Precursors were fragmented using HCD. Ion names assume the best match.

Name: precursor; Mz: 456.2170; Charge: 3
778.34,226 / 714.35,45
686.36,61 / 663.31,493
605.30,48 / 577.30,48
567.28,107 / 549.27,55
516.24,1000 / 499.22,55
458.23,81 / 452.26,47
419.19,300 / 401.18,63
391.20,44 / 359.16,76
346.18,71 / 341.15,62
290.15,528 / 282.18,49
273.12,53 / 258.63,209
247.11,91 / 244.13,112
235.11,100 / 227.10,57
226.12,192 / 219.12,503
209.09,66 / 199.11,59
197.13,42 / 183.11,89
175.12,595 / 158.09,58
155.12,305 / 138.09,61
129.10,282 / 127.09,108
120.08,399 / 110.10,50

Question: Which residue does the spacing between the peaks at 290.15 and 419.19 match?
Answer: With a residue mass of 129.04, glutamate (E) matches the gap of 129.04.

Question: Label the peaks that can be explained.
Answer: 516.24 = y4, 175.12 = y1, 290.15 = y2, 219.12 = a2, 663.31 = y5, 120.08 = immonium F, 419.19 = y3, 778.34 = y6, 258.63 = y4(2+), 244.13 = int. DK, 247.11 = b2, 183.11 = b2-64, 458.23 = int. VDKD, 359.16 = int. DKD, 346.18 = b3, 209.09 = int. PE-18, 401.18 = y3-18, 199.11 = int. PE-28, 158.09 = y1-17, 227.10 = int. PE, 499.22 = y4-17, 273.12 = y2-17, 282.18 = b3-64, 391.20 = int. KDF

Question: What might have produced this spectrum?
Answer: {"M(ox)VVDKDFPEDR": 0.99}

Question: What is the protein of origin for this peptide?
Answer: Odorant-binding protein 2a (OBP2A, Q9NY56), residues 34 to 44; it is shared, with other genes numbering 1.

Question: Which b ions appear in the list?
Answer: b2 and b3.

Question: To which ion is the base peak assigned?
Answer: The identity of the m/z 516.24 peak is y4: the last 4 residues (PEDR), charge 1+.

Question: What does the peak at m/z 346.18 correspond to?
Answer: Peak m/z 346.18 -> b3: the first 3 residues (MVV), charge 1+.